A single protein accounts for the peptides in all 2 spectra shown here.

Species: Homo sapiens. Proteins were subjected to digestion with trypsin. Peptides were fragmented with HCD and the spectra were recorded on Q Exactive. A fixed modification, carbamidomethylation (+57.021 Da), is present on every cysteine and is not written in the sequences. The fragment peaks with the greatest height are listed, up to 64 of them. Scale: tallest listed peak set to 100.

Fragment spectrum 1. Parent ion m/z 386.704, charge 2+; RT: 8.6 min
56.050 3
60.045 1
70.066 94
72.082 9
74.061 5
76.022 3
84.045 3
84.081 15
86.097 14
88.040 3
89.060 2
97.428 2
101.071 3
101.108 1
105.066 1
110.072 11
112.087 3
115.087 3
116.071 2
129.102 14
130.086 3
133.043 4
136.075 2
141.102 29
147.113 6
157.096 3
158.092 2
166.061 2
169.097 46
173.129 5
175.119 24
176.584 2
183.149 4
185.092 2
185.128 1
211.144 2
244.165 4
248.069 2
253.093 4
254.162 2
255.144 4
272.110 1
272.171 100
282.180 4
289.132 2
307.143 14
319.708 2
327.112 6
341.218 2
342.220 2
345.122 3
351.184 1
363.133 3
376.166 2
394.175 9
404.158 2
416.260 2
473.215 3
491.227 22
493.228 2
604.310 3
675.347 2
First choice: PALPSCK (confidence 99%)
Peak labels: y1 147.113 | y2 307.143 | y3 394.175 | y4 491.227 | y5 604.310 | y6 675.347 | b2 169.097 | b3 282.180 | y1-18 129.102 | y1-17 130.086 | y2-18 289.132 | y3-18 376.166 | y4-18 473.215 | a2 141.102 | int. PS-28 157.096 | int. LP-28 183.149 | int. PS 185.092 | int. AL 185.128 | int. LP 211.144 | int. SC 248.069 | int. PSC-18 327.112 | int. PSC 345.122 | imm. S 60.045 | imm. P 70.066 | imm. K-17 84.081 | imm. L/I 86.097 | imm. K 101.108 | imm. C(cam) 133.043

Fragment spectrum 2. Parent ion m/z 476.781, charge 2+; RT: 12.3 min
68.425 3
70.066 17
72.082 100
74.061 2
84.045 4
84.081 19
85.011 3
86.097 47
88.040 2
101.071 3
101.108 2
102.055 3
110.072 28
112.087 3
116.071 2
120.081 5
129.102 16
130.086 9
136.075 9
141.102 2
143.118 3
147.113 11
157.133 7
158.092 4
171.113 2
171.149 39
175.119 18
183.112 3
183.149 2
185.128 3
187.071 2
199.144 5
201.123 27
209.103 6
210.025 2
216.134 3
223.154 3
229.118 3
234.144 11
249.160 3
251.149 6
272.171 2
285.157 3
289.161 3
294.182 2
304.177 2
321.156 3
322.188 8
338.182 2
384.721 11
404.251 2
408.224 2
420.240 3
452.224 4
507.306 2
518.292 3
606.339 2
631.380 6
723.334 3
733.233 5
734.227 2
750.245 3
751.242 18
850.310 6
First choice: IAHLNGLSK (confidence 99%)
Peak labels: y1 147.113 | y2 234.144 | y4 404.251 | y5 518.292 | y6 631.380 | y7^2 384.721 | y8^2 420.240 | b2 185.128 | b3 322.188 | b6 606.339 | y1-18 129.102 | y1-17 130.086 | y2-18 216.134 | b3-18 304.177 | a2 157.133 | int. LNG 285.157 | imm. K-17 84.081 | imm. L/I 86.097 | imm. K 101.108 | imm. H 110.072

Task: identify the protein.
Tumor necrosis factor receptor superfamily member 14 (TNFRSF14, Q92956).

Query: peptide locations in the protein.
PALPSCK (37-43), IAHLNGLSK (84-92).

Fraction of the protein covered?
Residue count: 16 covered of 283 total (6%).